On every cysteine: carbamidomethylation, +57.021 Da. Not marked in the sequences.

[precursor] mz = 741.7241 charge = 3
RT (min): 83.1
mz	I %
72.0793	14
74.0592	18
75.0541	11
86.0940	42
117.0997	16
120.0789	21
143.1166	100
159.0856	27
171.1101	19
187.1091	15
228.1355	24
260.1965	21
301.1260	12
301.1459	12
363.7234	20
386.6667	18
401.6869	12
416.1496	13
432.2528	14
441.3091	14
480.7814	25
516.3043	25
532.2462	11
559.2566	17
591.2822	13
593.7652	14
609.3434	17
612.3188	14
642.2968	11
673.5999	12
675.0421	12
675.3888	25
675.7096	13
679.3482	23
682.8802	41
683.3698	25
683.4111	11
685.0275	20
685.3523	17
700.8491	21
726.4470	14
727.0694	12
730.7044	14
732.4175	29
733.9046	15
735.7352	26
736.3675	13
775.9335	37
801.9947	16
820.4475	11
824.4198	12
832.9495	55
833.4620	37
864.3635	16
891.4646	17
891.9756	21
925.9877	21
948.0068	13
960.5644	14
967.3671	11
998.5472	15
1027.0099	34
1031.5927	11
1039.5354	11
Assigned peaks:
74.0592: y1^2 +K
260.1965: y2 +I
726.4470: y8
363.7234: y8^2
432.2528: y9^2 +H
960.5644: y10 +P
480.7814: y10^2
1031.5927: y11 +A
516.3043: y11^2
609.3434: y12^2 +W
682.8802: y13^2 +F
732.4175: y14^2 +V
775.9335: y15^2 +S
832.9495: y16^2 +N
925.9877: y17^2 +W
1027.0099: y19^2 +SD
171.1101: b2 +GI
559.2566: b5 +SDW
824.4198: y16-NH3^2
143.1166: a2
187.1091: int. SV
72.0793: immonium V
86.0940: immonium L/I
120.0789: immonium F
Best match: GISDWNSVFWAPHPGGAAIIK [fairly confident]
Modified residues: none | Chemical formula: C105H151N27O27 | Theoretical neutral mass: 2222.1273 Da | Error: +10.4 ppm | Matched intensity: 50% | Bonds covered: 13 of 20 | Termini: one end was not made by the enzyme | Stretches of unproven order: G1-I2, S3-D4, P14-I19

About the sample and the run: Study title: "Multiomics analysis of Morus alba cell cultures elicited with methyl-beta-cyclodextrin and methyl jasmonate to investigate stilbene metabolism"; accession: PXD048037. Sample from Morus alba. Conditions of this sample: material: suspension culture cells; extract: total protein, phenol extraction, tryptic digest. enzyme=trypsin. Recorded with CID fragmentation (instrument: 6550 iFunnel Q-TOF LC/MS).